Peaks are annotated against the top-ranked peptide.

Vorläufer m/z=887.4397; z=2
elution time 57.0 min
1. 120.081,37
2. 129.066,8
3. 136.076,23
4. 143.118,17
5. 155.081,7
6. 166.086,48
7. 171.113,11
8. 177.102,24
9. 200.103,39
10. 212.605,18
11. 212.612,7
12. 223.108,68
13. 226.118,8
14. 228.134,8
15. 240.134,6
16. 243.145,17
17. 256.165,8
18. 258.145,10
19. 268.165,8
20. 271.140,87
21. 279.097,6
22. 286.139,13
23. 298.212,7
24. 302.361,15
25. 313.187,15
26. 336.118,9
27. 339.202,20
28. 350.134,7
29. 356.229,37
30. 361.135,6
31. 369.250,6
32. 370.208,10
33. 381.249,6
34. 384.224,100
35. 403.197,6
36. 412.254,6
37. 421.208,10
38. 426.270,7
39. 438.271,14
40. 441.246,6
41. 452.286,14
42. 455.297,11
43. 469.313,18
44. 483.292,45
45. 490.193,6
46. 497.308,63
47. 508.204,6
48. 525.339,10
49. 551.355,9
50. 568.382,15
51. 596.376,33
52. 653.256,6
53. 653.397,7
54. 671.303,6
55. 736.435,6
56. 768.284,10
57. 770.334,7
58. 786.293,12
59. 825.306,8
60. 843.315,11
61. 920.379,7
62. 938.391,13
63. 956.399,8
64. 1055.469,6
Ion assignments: 384.224 [b5], 271.140 [b4], 223.108 [y2], 497.308 [b6], 166.086 [y1], 200.103 [b3], 356.229 [a5], 120.081 [imm(F)], 596.376 [b7], 136.076 [imm(Y)], 469.313 [a6], 143.118 [internal-GI-CO], 243.145 [a4], 568.382 [a7], 286.139 [internal-DGI], 171.113 [internal-GI], 258.145 [internal-VGT], 336.118 [internal-YDG], 129.066 [b2], 256.165 [internal-AAI], 228.134 [internal-GIG], 653.397 [b8], 350.134 [internal-SDF], 298.212 [internal-AIL], 369.250 [internal-AAIL], 671.303 [y6], 279.097 [internal-YD], 361.135 [internal-GTSD], 240.134 [internal-VGT-H2O], 736.435 [b9-H2O]
ID: GAAAILVGTSDFYDGIGF
Match probability: 0.99
Mods: none
Formula: C82H120N18O26
Precursor mass error: +1.5 ppm
Intensity explained: 66%
Source protein: Major outer membrane protein (lpg2961, Q5ZRC1)
Residues: 200-217
Specificity: one end was not made by the enzyme
Residues the ladder does not order: G1-A2, T9-F12, Y13-I16

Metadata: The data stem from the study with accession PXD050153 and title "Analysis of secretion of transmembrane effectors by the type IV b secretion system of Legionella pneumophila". The analysed material came from Legionella pneumophila. Cleaved with trypsin. Fragmentation was carried out by HCD, with Q Exactive as the instrument.